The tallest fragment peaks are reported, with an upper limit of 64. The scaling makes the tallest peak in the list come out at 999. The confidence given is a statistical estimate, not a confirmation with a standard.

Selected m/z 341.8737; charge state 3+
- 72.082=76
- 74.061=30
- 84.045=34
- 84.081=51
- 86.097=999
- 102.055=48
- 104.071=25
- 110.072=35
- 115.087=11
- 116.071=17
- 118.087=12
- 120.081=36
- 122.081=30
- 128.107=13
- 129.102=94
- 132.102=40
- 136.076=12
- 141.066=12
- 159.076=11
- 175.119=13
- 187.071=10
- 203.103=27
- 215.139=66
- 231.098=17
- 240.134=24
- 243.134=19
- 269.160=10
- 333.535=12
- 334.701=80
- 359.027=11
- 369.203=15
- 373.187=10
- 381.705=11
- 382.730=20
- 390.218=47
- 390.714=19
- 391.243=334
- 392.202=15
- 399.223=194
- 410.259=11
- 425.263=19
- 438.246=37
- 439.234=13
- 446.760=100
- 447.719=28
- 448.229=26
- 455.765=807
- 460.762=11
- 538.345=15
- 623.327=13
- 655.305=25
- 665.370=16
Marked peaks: {"y1+ +L": 132.102, "y3+ +HR": 425.263, "y4+ +I": 538.345, "y6++ +SR": 391.243, "y7++ +E": 455.765, "b2+ +IE": 243.134, "b7++": 446.760, "y6-NH3++": 382.730, "b7-NH3++": 438.246, "a2+": 215.139, "imm E-H2O": 84.045, "imm L/I": 86.097, "imm E": 102.055, "imm H": 110.072}
Top candidate: IESRIHRL
Reliability: 98%
Lower-ranked matches: nothing close
Modified residues: none | Elemental formula: C44H78N16O12 | Monoisotopic mass: 1022.5985 Da | Explained intensity: 70% | Bond coverage: 5 of 7 | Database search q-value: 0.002

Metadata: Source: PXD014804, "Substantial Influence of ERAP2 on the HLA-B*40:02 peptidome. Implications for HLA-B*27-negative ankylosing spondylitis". The origin of the sample is Homo sapiens. Note that the peptides were measured with no protease digestion. Acquisition details: instrument Q Exactive, fragmentation HCD.